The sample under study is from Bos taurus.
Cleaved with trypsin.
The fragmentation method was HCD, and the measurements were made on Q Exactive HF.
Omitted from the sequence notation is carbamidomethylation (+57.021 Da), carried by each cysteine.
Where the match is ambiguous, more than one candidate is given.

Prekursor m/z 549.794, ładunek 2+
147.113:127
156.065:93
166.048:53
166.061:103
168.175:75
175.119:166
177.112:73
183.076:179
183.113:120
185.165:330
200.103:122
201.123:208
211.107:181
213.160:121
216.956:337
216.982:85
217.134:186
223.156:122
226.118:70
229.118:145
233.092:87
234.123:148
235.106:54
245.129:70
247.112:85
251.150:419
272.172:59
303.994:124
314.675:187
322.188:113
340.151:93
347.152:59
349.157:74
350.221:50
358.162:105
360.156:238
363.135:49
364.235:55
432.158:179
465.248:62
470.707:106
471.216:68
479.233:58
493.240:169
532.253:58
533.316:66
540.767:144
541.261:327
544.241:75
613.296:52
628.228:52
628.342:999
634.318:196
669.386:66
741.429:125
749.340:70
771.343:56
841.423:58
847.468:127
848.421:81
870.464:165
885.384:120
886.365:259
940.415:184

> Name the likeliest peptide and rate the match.
EVEIPQVER (98%)

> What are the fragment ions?
y1 +R = 175.119, y5 = 628.342, y5++ = 314.675, y6 +I = 741.429, y7 +E = 870.464, b2 +EV = 229.118, b3 +E = 358.162, b2-H2O = 211.107, b3-H2O = 340.151, a2 = 201.123

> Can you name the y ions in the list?
y1, y5, y6 and y7.

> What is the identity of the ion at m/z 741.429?
Identity of m/z 741.429: y6 - the last 6 residues (IPQVER), charge 1+.

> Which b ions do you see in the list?
b2 and b3.

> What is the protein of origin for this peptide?
Major facilitator superfamily domain containing 6 (MFSD6, A0A3Q1LNG3), residues 413 to 421.